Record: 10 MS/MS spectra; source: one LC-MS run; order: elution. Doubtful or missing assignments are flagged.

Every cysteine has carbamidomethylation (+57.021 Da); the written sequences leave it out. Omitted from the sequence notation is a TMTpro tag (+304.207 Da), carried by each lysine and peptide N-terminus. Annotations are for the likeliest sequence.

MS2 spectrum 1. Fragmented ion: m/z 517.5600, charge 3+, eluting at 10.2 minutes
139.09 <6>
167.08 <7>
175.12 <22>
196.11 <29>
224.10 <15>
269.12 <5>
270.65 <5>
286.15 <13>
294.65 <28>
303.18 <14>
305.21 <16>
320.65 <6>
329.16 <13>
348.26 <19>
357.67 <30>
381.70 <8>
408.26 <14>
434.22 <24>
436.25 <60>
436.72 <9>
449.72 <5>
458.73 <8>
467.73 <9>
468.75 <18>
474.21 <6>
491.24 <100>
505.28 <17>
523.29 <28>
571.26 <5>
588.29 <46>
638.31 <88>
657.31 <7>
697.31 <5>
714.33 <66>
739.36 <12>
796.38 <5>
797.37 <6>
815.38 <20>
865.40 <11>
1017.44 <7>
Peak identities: y1 175.12; y2-NH3 286.15; y5^2 294.65; y2 303.18; tag ion 305.21; y6-H3PO4^2 329.16; y7-H3PO4^2 357.67; a1 408.26; y3 434.22; b1 436.25; y4-NH3 474.21; y4 491.24; b2-H2O 505.28; b2 523.29; y5-NH3 571.26; y5 588.29; b3 638.31; y6-H3PO4 657.31; y7-H3PO4 714.33; b4 739.36; b5 796.38; y8-H3PO4 815.38; b6-H3PO4 865.40; y10-H3PO4 1017.44
Proposed peptide: MSDTGS(ph)PGMQR
How sure: 0.99
Alternative assignments: nothing close
Mods: phosphorylation on S6 | Share of listed intensity explained: 80% | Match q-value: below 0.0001 | Neutral mass: 1549.658 Da | Residues whose order the peaks leave open: none

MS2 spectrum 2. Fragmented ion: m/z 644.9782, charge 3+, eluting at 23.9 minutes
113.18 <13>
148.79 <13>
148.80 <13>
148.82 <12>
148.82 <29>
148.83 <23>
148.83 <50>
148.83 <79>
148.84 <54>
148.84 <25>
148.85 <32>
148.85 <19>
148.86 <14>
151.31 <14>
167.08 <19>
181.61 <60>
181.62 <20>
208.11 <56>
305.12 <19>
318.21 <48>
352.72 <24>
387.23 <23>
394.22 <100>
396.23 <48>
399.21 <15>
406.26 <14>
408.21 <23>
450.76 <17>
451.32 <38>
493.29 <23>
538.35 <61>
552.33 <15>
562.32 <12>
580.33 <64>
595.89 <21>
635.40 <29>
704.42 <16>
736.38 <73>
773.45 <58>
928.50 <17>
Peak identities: y3^2 318.21; y4-H3PO4^2 352.72; y5-H3PO4^2 396.23; b1 406.26; y1 451.32; b2 493.29; y2 538.35; a3 552.33; b3-H2O 562.32; b3 580.33; y3 635.40; y4-H3PO4 704.42; b5-H3PO4 736.38
Proposed peptide: TSSSS(ph)PLSS(ph)PSK
How sure: 0.90
Alternative assignments: TSSS(ph)SPLSS(ph)PSK - 0.05
Mods: phosphorylation on S5 and phosphorylation on S9 | Share of listed intensity explained: 36% | Neutral mass: 1931.913 Da | Residues whose order the peaks leave open: S4-S9

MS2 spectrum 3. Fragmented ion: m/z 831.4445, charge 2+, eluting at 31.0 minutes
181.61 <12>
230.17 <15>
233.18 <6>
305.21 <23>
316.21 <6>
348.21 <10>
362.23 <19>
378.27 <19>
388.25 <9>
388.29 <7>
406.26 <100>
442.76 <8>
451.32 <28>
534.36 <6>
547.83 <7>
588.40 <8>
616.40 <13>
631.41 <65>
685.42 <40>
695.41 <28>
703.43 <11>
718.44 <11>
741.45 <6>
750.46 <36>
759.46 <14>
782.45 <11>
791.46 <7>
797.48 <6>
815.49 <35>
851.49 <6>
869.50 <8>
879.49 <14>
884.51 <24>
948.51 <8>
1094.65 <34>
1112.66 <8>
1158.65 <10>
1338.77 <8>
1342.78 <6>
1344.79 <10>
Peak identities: tag ion 305.21; a1 378.27; b1 406.26; y1 451.32; y2-CH4SO 534.36; a3 588.40; b3 616.40; y3-CH4SO 631.41; b4-H3PO4 685.42; y3 695.41; y4-CH4SO 718.44; y5-CH4SO 815.49; b6-H3PO4 869.50; y5 879.49; y6-H3PO4 948.51; y8-H3PO4 1158.65
Proposed peptide: TPLS(ph)PSPM(ox)K
How sure: 0.85
Alternative assignments: TPLSPS(ph)PM(ox)K - 0.15
Mods: phosphorylation on S4 and oxidation on M8 | Share of listed intensity explained: 59% | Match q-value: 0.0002 | Neutral mass: 1660.874 Da | Residues whose order the peaks leave open: P2-L3, P5-S6, P7-M8

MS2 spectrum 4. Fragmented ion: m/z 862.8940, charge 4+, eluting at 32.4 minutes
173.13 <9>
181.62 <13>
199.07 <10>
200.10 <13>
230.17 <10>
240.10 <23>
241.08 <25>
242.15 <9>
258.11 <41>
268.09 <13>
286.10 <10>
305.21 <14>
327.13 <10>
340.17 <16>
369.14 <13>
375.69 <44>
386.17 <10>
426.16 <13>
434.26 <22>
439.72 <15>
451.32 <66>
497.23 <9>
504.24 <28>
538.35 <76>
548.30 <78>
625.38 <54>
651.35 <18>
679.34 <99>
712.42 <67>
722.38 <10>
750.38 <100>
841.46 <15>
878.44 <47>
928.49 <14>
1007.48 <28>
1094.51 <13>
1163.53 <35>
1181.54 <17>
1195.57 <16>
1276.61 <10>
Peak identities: AQ internal 200.10; QE-H2O internal 240.10; IQ internal 242.15; QE internal 258.11; tag ion 305.21; QEQ internal 386.17; b1 434.26; y1 451.32; y2 538.35; b2 548.30; y3 625.38; a3 651.35; b3 679.34; y4 712.42; a4 722.38; b4 750.38; y5 841.46; b5 878.44; y6 928.49; b6 1007.48; b7 1094.51; b8-H2O 1163.53; b8 1181.54; b9-H2O 1276.61
Proposed peptide: ENMAQESSIQEQGVTSNTS(ph)DSESSSK
How sure: 0.30
Alternative assignments: ENMAQESSIQEQGVTS(ph)NTSDSESSSK - 0.30; ENMAQESSIQEQGVTSNT(ph)SDSESSSK - 0.20; ENMAQESSIQEQGVT(ph)SNTSDSESSSK - 0.15
Neutral mass: 3447.547 Da

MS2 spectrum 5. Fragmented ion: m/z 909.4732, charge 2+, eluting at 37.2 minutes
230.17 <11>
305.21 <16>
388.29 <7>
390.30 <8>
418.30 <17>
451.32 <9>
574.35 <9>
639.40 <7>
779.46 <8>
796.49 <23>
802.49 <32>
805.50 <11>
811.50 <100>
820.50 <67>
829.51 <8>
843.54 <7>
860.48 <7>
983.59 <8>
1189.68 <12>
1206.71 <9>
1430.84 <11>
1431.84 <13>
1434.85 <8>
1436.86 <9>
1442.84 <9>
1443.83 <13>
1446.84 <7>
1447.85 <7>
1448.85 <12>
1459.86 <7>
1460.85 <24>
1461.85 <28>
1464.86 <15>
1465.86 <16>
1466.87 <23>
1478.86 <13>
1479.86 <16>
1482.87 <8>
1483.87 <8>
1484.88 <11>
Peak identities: tag ion 305.21; a1 390.30; b1 418.30; y1 451.32; b3-H3PO4 574.35; y3 639.40; y5-H3PO4 779.46; b5-H3PO4 843.54; parent-H3PO4^2 860.48
Proposed peptide: LSS(ph)LRAS(ph)TSK
How sure: 0.55
Alternative assignments: LS(ph)SLRAS(ph)TSK - 0.30
Neutral mass: 1816.932 Da

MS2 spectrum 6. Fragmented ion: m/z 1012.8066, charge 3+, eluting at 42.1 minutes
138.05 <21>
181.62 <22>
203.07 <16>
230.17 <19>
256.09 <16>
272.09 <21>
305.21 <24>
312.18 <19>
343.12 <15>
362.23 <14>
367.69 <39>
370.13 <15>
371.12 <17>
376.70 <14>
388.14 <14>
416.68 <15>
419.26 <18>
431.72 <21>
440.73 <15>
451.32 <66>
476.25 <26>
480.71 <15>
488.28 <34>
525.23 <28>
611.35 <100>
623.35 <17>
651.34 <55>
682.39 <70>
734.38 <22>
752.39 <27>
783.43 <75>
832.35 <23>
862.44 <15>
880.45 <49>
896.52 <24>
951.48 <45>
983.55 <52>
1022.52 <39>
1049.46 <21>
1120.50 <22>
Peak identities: SD internal 203.07; tag ion 305.21; b1 362.23; QGSD internal 388.14; b2 419.26; y1 451.32; b3-H3PO4 488.28; y2 611.35; b4-H3PO4 651.34; y3 682.39; b5-H3PO4 752.39; y4 783.43; b5-H2O 832.35; b6-H3PO4 880.45; y5 896.52; b7-H3PO4 951.48; y6 983.55; b8-H3PO4 1022.52; b7 1049.46; b8 1120.50
Proposed peptide: GGS(ph)YTQAASSDSAQGSDVSLTACK
How sure: 0.99
Alternative assignments: nothing close
Mods: phosphorylation on S3 | Share of listed intensity explained: 67% | Neutral mass: 3035.398 Da | Residues whose order the peaks leave open: S3-A7, S9-V18

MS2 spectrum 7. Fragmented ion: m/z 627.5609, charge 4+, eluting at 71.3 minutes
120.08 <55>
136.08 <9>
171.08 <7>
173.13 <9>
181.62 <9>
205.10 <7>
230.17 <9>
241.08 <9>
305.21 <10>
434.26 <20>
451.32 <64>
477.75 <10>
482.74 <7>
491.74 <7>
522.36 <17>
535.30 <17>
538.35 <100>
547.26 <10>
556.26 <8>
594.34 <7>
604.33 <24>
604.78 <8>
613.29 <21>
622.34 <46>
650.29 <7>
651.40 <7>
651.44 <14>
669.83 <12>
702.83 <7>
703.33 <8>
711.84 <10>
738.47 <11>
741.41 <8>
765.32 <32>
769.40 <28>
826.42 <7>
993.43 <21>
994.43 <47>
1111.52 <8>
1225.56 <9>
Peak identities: immonium F 120.08; tag ion 305.21; b1 434.26; y1 451.32; b2 535.30; y2 538.35; a3 594.34; b3-H2O 604.33; b3 622.34; y3 651.44; y4 738.47; a4 741.41; b4 769.40; b5 826.42; b6 993.43; b8-H3PO4 1111.52; b9-H3PO4 1225.56
Proposed peptide: ETSFGS(ph)SENITMTSLSK
How sure: 0.65
Alternative assignments: ETSFGSS(ph)ENITMTSLSK - 0.30
Neutral mass: 2506.214 Da

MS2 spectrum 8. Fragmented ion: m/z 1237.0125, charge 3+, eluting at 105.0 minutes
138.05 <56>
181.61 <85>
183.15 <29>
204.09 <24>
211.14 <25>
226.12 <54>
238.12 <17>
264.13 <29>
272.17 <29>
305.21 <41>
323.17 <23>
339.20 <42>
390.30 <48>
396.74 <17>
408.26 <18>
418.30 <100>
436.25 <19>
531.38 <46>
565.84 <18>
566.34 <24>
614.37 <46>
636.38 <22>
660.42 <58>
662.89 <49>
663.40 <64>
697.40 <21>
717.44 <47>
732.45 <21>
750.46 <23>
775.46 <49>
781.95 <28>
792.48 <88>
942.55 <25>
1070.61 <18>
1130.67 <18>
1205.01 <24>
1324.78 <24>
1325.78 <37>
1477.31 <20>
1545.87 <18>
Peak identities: PL-CO internal 183.15; PL internal 211.14; PQ internal 226.12; y2 272.17; tag ion 305.21; PPQ internal 323.17; PLQ internal 339.20; a1 390.30; y7^2 396.74; b1 418.30; PLQP internal 436.25; b2 531.38; y10^2 565.84; y10^2 M+1 566.34; y11^2 614.37; b3 660.42; y12^2 662.89; y12^2 M+1 663.40; y13-H3PO4^2 697.40; b4 717.44; y7-NH3 775.46; y7 792.48; b6 942.55; b7 1070.61; y10 1130.67; y12 1324.78; y12 M+1 1325.78
Proposed peptide: ILEGPQQSLSGSPLQPIPAS(ph)PPPQIPPGLRPR
How sure: 0.85
Alternative assignments: nothing close
Mods: phosphorylation on S20 | Share of listed intensity explained: 73% | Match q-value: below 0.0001 | Neutral mass: 3708.016 Da | Residues whose order the peaks leave open: P5-Q6, S8-S20, P23-I25, P26-R30, P31-R32

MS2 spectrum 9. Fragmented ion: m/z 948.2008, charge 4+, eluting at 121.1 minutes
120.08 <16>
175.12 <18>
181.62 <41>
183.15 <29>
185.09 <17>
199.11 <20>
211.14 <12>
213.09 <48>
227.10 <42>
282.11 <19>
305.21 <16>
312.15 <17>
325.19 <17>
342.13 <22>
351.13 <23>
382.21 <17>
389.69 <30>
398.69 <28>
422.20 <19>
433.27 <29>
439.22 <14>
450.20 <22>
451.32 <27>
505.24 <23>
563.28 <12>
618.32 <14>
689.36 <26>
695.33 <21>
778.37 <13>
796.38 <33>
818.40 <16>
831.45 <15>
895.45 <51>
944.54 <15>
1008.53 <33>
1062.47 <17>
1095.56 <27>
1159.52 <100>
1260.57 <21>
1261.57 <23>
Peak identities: immonium F 120.08; y1 175.12; PI-CO internal 183.15; PD-CO internal 185.09; TP internal 199.11; PI internal 211.14; PD internal 213.09; tag ion 305.21; PDV internal 312.15; PIN internal 325.19; PDE internal 342.13; PING internal 382.21; b1 433.27; y4 505.24; b2-NH3 563.28; y5 618.32; y6 689.36; b3 695.33; b4-H2O 778.37; b4 796.38; y7 818.40; b5-CH4SO 831.45; b5 895.45; b6-CH4SO 944.54; b6 1008.53; y9 1062.47; b7 1095.56; y10 1159.52; y11 1260.57; y11 M+1 1261.57
Proposed peptide: QM(ox)DTVLSSS(ph)PDVLFDPINGLTPDEEALSNER
How sure: 0.70
Alternative assignments: QM(ox)DTVLSS(ph)SPDVLFDPINGLTPDEEALSNER - 0.20
Neutral mass: 3788.774 Da

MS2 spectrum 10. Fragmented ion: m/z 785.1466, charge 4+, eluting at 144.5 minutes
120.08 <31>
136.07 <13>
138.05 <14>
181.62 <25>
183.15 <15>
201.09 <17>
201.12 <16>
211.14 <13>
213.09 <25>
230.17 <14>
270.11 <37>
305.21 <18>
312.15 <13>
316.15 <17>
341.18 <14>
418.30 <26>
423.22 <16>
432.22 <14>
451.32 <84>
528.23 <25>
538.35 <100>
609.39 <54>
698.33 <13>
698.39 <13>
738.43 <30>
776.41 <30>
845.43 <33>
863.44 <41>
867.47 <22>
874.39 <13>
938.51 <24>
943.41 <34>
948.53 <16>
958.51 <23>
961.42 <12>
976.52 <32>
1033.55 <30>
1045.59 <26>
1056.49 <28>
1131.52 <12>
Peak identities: AE internal 201.09; SI internal 201.12; PD internal 213.09; GPD internal 270.11; tag ion 305.21; PDV internal 312.15; DSI internal 316.15; b1 418.30; y1 451.32; PDVTD internal 528.23; y2 538.35; y3 609.39; y4 738.43; b5-H3PO4 776.41; b6-H3PO4 863.44; y5 867.47; b5 874.39; y6 938.51; b6-H2O 943.41; b6 961.42; b7-H3PO4 976.52; b8-H3PO4 1033.55; b7-H2O 1056.49; b8 1131.52
Proposed peptide: LSS(ph)SDSIGPDVTDILSDIAEEASK
How sure: 0.40
Alternative assignments: LS(ph)SSDSIGPDVTDILSDIAEEASK - 0.35; LSSS(ph)DSIGPDVTDILSDIAEEASK - 0.15
Neutral mass: 3136.557 Da

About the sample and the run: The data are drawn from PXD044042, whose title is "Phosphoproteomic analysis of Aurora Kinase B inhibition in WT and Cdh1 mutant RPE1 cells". The sample analysed here came from Homo sapiens. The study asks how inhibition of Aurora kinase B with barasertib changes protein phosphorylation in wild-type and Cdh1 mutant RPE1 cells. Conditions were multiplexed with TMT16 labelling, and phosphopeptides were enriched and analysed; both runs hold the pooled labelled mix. Recorded for this sample: strain: RPE1; material: cells; tmt mix: wild type and Cdh1 mutant, barasertib and untreated. Cleavage enzyme: trypsin. The fragmentation method was HCD, and the measurements were made on Orbitrap Eclipse.